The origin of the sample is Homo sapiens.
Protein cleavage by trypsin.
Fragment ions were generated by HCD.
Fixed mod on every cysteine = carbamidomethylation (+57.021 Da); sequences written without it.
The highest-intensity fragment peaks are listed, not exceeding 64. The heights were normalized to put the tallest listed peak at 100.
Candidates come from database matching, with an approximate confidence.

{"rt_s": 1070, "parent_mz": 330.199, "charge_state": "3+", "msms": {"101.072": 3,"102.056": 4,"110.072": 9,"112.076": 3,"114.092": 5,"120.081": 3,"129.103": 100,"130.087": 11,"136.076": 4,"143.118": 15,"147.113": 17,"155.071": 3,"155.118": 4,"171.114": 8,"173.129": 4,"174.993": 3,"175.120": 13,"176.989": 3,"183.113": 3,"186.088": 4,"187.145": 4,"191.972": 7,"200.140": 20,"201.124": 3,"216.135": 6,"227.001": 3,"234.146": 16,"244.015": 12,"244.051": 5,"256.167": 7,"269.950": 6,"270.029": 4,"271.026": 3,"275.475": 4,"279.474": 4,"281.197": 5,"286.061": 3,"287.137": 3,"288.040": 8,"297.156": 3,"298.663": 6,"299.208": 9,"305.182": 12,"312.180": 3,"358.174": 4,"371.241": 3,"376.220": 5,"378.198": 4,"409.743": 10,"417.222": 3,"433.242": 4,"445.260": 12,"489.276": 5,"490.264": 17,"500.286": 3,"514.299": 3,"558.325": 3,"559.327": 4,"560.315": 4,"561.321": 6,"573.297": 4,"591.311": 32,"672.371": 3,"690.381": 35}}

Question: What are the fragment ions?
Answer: 129.103 [y1-H2O]; 130.087 [y1-NH3]; 143.118 [a2]; 147.113 [y1]; 171.114 [b2]; 173.129 [int(VT-CO)]; 183.113 [int(VT-H2O)]; 186.088 [int(GGA)]; 200.140 [int(AK)]; 201.124 [int(VT)]; 216.135 [y2-H2O]; 234.146 [y2]; 281.197 [b3-H2O]; 287.137 [int(TGGA)]; 299.208 [b3]; 305.182 [y3]; 376.220 [y4]; 409.743 [y9^2]; 433.242 [y5]; 445.260 [y10^2]; 490.264 [y6]; 573.297 [y7-H2O]; 591.311 [y7]; 672.371 [y8-H2O]; 690.381 [y8]

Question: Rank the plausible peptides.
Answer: VAKVTGGAASK
Assignment confidence: confident, 99%